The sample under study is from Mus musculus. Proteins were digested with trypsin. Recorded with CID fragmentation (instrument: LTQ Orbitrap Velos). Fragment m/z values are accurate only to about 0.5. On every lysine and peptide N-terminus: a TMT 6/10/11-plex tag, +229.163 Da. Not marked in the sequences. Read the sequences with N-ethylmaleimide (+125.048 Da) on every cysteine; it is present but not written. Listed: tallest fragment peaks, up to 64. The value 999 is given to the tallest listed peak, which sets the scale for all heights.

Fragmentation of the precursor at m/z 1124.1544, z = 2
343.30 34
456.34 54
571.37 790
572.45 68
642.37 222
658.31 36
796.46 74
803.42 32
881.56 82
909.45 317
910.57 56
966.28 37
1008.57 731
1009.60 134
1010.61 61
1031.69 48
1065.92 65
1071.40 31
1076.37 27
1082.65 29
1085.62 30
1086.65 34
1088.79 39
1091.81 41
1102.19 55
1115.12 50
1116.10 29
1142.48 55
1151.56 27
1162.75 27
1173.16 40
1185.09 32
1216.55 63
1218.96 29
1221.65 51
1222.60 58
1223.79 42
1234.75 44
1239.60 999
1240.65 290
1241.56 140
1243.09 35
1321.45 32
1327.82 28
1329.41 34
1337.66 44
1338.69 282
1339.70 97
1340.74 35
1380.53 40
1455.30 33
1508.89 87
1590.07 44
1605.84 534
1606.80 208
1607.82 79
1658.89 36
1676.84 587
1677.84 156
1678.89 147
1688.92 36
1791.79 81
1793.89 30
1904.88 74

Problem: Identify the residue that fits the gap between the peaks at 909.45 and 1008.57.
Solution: The separation is 99.12, consistent with valine (V) at residue mass 99.07.

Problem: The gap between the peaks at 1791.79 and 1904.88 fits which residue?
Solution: With a residue mass of 113.08, leucine or isoleucine (L/I) matches the gap of 113.09.

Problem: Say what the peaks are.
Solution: y6 (658.31), y10 (1085.62), y11 +G (1142.48), y12 +P (1239.60), y13 +V (1338.69), y15 +GI (1508.89), y16 +P (1605.84), y16++ (803.42), y17 +A (1676.84), y18 +D (1791.79), y19 +L (1904.88), b1 +L (343.30), b2 +L (456.34), b3 +D (571.37), b4 +A (642.37), b6 +PG (796.46), b7 +I (909.45), b8 +V (1008.57), b10 +PG (1162.75), b15 (1688.92), y12-H2O (1221.65), y12-NH3 (1222.60), y17-H2O (1658.89), a7 (881.56), p-H2O++ (1115.12), b3 M+1 (572.45), b7 M+1 (910.57), b8 M+1 (1009.60), y12-NH3 M+1 (1223.79), y12 M+1 (1240.65), y13 M+1 (1339.70), y16 M+1 (1606.80), y17 M+1 (1677.84)

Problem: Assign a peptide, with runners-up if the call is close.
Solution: LLDAPGIVPGPNSEVGTILR, 0.99